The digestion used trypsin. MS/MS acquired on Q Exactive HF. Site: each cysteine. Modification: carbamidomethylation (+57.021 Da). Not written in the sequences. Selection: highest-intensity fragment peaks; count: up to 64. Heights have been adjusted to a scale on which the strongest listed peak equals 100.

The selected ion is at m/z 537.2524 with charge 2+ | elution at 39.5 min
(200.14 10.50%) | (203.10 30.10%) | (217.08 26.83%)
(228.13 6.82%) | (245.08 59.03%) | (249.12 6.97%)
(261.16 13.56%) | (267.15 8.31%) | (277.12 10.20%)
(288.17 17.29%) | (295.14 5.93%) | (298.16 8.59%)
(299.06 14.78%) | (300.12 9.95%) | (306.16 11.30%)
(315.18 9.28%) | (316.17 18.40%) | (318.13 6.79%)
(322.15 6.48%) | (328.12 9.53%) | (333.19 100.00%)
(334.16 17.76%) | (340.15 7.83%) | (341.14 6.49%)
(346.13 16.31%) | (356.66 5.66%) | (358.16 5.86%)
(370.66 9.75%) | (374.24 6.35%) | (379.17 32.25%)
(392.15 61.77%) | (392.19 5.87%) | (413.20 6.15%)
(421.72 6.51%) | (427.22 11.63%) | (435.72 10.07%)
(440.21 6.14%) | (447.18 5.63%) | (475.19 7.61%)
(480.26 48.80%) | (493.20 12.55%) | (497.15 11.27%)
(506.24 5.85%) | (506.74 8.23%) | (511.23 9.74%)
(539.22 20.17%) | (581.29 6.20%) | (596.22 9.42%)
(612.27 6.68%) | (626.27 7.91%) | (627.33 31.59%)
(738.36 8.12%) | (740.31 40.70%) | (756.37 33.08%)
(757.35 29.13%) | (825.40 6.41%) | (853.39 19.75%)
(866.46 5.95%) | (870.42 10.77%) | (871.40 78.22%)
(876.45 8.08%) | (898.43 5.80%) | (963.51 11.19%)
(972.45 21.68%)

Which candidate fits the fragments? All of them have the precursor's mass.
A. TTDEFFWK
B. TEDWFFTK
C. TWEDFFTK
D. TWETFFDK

A, peptide TTDEFFWK. The number of matched b and y ions is 8 for A, 2 for B, 1 for C and 1 for D.

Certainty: 0.99
Annotated peaks: 203.10 [b(2)], 300.12 [b(3)-H2O], 315.18 [y(2)-H2O], 316.17 [y(2)-NH3], 318.13 [b(3)], 328.12 [int. TDE-H2O], 333.19 [y(2)], 346.13 [int. TDE], 392.15 [int. DEF], 480.26 [y(3)], 493.20 [int. TDEF], 539.22 [int. DEFF], 627.33 [y(4)], 738.36 [y(5)-H2O], 756.37 [y(5)], 853.39 [y(6)-H2O], 871.40 [y(6)], 972.45 [y(7)]